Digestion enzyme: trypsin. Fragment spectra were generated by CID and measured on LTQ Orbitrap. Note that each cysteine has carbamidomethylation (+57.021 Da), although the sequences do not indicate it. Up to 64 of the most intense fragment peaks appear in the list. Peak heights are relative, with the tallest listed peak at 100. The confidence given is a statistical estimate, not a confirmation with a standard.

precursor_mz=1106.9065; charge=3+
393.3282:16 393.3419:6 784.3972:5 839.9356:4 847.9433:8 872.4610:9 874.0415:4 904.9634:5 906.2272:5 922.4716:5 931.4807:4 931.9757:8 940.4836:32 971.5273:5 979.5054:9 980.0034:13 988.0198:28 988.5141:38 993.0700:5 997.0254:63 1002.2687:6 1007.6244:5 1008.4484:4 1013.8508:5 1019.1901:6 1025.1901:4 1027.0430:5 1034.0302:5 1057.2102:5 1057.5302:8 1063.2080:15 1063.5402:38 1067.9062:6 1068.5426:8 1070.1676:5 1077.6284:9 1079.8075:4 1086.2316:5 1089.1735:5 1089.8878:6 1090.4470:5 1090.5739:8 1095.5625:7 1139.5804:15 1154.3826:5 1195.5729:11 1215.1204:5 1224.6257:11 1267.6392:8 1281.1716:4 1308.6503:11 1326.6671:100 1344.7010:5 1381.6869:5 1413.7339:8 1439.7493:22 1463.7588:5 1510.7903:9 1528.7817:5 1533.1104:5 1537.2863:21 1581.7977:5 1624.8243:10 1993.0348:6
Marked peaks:
  872.4610 y7
  971.5273 y8
  1326.6671 y11
  1439.7493 y12
  1510.7903 y13
  1624.8243 y14
  1090.5739 y20(2+)
  784.3972 b7
  1068.5426 b10
  1139.5804 b11
  1267.6392 b13
  1381.6869 b14
  1581.7977 b16
  847.9433 b17(2+)
  904.9634 b18(2+)
  940.4836 b19(2+)
  1993.0348 b20
  997.0254 b20(2+)
  1344.7010 b26(2+)
  1463.7588 b28(2+)
  1537.2863 b29(2+)
  1308.6503 y11-H2O
  931.4807 b19-H2O(2+)
  931.9757 b19-NH3(2+)
  988.0198 b20-H2O(2+)
  988.5141 b20-NH3(2+)
  1215.1204 b24-H2O(2+)
  1528.7817 b29-NH3(2+)
Top hit: TNDRPSIGNLAGANSLLNALPEEVIQHTFNL
Estimated probability: 99%
Modifications: none
Error: -0.8 ppm
Matched intensity: 63%
Bonds covered: 15 of 30
Observed mass: 3317.698 Da
Peptide ends: one end was not made by the enzyme
Residues whose order the peaks leave open: T1-I7, G8-L10, G12-A13, S15-L16, P21-E23, I25-Q26, H27-T28, N30-L31